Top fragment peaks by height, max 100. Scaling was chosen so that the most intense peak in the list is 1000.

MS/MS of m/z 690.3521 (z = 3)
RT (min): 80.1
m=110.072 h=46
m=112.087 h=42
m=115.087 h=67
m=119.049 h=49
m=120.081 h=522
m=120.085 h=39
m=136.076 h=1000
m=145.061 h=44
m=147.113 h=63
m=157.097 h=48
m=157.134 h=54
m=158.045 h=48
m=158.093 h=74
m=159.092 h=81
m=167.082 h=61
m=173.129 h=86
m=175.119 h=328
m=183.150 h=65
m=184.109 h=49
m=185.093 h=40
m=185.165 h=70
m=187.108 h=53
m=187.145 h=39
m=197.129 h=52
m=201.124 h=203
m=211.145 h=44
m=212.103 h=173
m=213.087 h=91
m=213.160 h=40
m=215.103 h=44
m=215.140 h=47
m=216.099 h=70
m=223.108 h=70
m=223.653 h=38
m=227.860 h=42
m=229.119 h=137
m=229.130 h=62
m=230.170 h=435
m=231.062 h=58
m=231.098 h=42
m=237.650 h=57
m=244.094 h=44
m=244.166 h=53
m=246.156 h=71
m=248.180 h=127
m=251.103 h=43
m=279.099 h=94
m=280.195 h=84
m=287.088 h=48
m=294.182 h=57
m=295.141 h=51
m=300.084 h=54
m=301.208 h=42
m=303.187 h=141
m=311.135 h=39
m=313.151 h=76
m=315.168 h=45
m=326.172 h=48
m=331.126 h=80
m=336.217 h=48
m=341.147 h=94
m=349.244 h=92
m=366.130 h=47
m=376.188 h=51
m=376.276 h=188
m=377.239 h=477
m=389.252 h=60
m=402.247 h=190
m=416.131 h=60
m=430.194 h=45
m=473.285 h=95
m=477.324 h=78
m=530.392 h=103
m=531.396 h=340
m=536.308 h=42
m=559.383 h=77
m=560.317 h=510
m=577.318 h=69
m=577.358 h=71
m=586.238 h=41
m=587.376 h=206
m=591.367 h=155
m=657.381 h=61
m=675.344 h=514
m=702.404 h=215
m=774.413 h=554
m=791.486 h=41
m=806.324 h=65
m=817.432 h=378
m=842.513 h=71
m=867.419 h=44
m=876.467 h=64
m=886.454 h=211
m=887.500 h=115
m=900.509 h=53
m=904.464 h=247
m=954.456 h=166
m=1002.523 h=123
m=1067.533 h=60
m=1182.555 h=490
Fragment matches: 175.12: y1 +R, 246.16: y2 +A, 402.25: y4 +GV, 473.29: y5 +A, 560.32: y6 +S, 675.34: y7 +D, 774.41: y8 +V, 887.50: y9 +I, 1002.52: y10 +D, 377.24: b1 +[TMT6plex]-F, 587.38: b3 +PI, 702.40: b4 +D, 817.43: b5 +D, 904.46: b6 +S, 1067.53: b7 +Y, 1182.56: b8 +D, 158.09: y1-NH3, 229.13: y2-NH3, 886.45: b6-H2O, 349.24: a1, 559.38: a3, 876.47: a6, 157.10: int(GV), 183.15: int(PI-CO), 185.17: int(IV-CO), 187.11: int(VD-CO), 201.12: int(ID-CO), 211.15: int(PI), 213.16: int(IV), 215.10: int(VD), 216.10: int(SAG), 223.11: int(SY-CO), 229.12: int(ID), 231.06: int(DD), 251.10: int(SY), 279.10: int(YD), 315.17: int(SAGV), 326.17: int(PID), 331.13: int(DSAG), 366.13: int(DSY), 112.09: immonium R-NH3, 120.08: immonium F, 136.08: immonium Y, 230.17: whole tag
Peptide: [TMT6plex]-FPIDDSYDIVDSAGVAR [confident]
PTMs: a TMT 6/10/11-plex tag on the N-terminus
Formula: C89[13C]4H142N21[15N]O31
Error: +1.4 ppm
Bond coverage: 14 of 16
Order not shown by the fragments: P2-I3, G14-V15

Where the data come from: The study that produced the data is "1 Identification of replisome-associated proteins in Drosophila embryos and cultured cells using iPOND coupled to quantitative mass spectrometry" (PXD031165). The sample under study is from Drosophila melanogaster. EdU pulse (about 10 min) or thymidine chase (30 min), formaldehyde fixation, click biotinylation, streptavidin capture; trypsin digestion, TMT10plex labelling, MudPIT LC-MS/MS on Exploris 480 (embryos) or Q Exactive HF (S2 cells), Proteome Discoverer search results. The sample: extract: iPOND streptavidin pull-down of EdU-labelled nascent chromatin; multiplexed conditions: EdU pulse and thymidine chase replicates. Proteins were digested with trypsin. How were the ions fragmented? By HCD.